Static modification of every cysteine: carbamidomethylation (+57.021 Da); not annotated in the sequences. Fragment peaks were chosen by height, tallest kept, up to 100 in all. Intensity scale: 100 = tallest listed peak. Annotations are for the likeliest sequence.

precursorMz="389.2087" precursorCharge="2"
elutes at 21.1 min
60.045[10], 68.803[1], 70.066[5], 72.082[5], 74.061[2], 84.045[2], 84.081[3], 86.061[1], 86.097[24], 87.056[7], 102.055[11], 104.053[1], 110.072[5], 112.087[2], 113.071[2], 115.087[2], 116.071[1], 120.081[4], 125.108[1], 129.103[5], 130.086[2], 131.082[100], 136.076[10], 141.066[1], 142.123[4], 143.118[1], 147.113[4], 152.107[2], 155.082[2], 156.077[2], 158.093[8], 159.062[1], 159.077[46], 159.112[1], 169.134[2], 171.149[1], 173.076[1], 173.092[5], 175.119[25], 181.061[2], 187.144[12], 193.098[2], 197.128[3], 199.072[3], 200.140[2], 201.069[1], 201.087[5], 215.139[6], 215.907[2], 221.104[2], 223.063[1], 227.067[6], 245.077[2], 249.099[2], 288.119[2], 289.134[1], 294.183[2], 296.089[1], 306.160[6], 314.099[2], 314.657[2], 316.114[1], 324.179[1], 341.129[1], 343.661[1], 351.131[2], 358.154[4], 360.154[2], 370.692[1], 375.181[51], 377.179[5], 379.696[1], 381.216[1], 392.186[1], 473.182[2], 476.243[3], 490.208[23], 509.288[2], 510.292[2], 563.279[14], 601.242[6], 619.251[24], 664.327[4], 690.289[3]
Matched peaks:
y1	175.119
y3	377.179
y4	476.243
y5	563.279
y6	664.327
b2	215.139
y1-17	158.093
y3-17	360.154
b2-18	197.128
a2	187.144
immonium S	60.045
immonium V	72.082
immonium T	74.061
immonium L/I	86.097
immonium R-17	112.087
Rank 1: LTSVSDR - 0.98
Mods: none
Molecular formula: C31H56N10O13
Matched intensity: 23%
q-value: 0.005
Source protein: ferredoxin--NADP(+) reductase (Esi_0112_0005, D8LCX8)
Protein positions: 66-72
Organism: Ectocarpus siliculosus
Measured neutral mass: 776.403 Da
Order not fixed by the main ion series: S5-D6

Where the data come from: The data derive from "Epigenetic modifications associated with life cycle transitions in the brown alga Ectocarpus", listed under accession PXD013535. Derived from Ectocarpus siliculosus. The study surveys histone post-translational modifications in the brown alga Ectocarpus by mass spectrometry of gel-purified histones. It combines this census with ChIP-seq and RNA-seq of sporophyte and gametophyte generations to relate histone marks to generation-biased gene expression. The deposited runs are identification runs. Experimental condition: strain: Ec32; material: histones from isolated nuclei; extract: acid-extracted histones, SDS-PAGE gel band, protease digest. The protease used was trypsin. Mass spectrometer: Q Exactive HF-X. Fragmentation method: HCD.